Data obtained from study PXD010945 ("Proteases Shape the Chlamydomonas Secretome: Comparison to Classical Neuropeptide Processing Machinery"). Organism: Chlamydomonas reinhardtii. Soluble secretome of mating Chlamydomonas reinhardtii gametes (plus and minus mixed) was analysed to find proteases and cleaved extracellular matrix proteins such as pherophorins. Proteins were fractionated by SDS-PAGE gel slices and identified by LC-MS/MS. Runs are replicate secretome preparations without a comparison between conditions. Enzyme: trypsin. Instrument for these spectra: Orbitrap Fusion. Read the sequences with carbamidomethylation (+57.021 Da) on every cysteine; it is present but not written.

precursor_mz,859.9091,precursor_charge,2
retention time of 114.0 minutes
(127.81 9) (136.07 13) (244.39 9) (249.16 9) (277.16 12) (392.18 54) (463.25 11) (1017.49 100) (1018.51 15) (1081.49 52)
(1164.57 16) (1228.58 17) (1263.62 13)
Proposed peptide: LYDVFPVVEM(ox)DYGR [highly likely, 90%]
Modifications: oxidation on M10
Theoretical neutral mass: 1717.8022 Da
Bond coverage: 4 of 13
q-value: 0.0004
Protein match: SOUL heme-binding protein (CHLRE_11g467784v5, A0A2K3D804)
Residues: 29-42
Taxon: Chlamydomonas reinhardtii
Precursor neutral mass: 1717.804 Da
Residues whose order the peaks leave open: L1-Y2, P6-R14
Peak annotations: 1081.49 -> y9 | 1228.58 -> y10 | 277.16 -> b2 | 392.18 -> b3 | 1017.49 -> y9-CH4SO | 1164.57 -> y10-CH4SO | 249.16 -> a2 | 136.07 -> imm Y